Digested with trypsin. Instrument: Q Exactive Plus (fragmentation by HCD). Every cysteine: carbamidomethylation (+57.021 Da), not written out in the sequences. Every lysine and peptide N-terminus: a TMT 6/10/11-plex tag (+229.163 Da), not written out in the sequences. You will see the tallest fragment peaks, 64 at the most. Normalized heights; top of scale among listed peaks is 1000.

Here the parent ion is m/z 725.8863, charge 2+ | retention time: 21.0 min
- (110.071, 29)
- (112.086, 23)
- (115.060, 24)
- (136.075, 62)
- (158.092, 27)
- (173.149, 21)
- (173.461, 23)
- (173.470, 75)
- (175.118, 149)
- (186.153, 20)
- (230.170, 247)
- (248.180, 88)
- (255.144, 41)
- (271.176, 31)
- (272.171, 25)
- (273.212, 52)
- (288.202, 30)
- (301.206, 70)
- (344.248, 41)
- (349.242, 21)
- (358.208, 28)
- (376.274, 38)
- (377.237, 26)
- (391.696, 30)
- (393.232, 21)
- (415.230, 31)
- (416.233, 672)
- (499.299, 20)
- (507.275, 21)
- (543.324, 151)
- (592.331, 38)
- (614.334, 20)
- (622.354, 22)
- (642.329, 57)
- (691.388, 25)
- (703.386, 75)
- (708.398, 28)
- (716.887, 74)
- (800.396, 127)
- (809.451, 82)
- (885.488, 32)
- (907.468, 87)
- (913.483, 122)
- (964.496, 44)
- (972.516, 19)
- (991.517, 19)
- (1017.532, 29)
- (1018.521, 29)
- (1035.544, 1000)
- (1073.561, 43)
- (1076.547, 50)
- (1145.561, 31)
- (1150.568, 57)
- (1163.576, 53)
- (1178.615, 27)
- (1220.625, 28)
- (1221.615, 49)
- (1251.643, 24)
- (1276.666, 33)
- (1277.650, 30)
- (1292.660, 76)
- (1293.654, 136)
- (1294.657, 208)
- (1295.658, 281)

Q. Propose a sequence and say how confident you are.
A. ADPETGLYSLR - 99%

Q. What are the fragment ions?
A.
* 112.086 = imm(R-NH3)
* 136.075 = imm(Y)
* 158.092 = y1-NH3
* 175.118 = y1
* 230.170 = cleaved tag
* 271.176 = y2-NH3
* 273.212 = a1
* 288.202 = y2
* 301.206 = b1
* 358.208 = y3-NH3
* 416.233 = b2
* 614.334 = a4
* 642.329 = b4
* 708.398 = y6
* 716.887 = prec-H2O²⁺
* 800.396 = b6
* 809.451 = y7
* 885.488 = a7
* 913.483 = b7
* 1017.532 = y9-H2O
* 1018.521 = y9-NH3
* 1035.544 = y9
* 1076.547 = b8
* 1145.561 = b9-H2O
* 1150.568 = y10
* 1163.576 = b9
* 1276.666 = b10

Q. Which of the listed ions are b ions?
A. b1, b2, b4, b6, b7, b8, b9 and b10.

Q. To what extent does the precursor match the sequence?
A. Since the calculated m/z is 725.8906, the error works out to -5.9 ppm.